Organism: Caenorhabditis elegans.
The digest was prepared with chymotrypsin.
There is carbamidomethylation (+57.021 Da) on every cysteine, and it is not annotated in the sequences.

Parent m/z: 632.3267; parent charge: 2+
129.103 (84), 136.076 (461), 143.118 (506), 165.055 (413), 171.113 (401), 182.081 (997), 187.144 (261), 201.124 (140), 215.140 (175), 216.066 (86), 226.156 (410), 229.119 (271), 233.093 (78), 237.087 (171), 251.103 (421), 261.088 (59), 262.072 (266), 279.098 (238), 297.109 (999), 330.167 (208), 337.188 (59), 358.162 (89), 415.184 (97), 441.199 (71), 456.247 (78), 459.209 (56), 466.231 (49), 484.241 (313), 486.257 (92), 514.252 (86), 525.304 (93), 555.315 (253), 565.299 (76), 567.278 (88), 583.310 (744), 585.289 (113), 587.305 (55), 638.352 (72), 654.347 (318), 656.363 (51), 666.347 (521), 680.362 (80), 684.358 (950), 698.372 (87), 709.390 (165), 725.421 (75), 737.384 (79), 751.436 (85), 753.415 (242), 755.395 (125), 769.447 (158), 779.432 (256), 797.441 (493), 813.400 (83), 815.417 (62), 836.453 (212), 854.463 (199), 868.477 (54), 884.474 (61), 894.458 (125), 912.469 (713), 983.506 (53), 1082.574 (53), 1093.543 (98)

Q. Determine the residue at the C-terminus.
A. Tyrosine, symbol Y.

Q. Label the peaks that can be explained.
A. y1 (182.081) | y2 (297.109) | y9 (1093.543) | b2 (171.113) | b5 (525.304) | b6 (654.347) | b7 (753.415) | b8 (854.463) | b10 (1082.574) | y2-18 (279.098) | b8-18 (836.453) | a2 (143.118) | a7 (725.421) | internal EVT (330.167) | internal EEV (358.162) | internal EEVT (459.209) | internal PKEE (484.241) | internal KEEV (486.257) | internal PKEEV (583.310) | internal PKEEVT (684.358) | imm. Y (136.076)

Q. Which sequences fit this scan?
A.
- VAPKEEVTLDY (confidence 0.99)

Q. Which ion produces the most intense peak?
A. Peak at m/z 297.109, assigned y2: the last 2 residues (DY), charge 1+.

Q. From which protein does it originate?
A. Translocon-associated protein subunit alpha (trap-1, Q95XT5), residues 118 to 128.

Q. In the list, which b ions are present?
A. b2, b5, b6, b7, b8 and b10.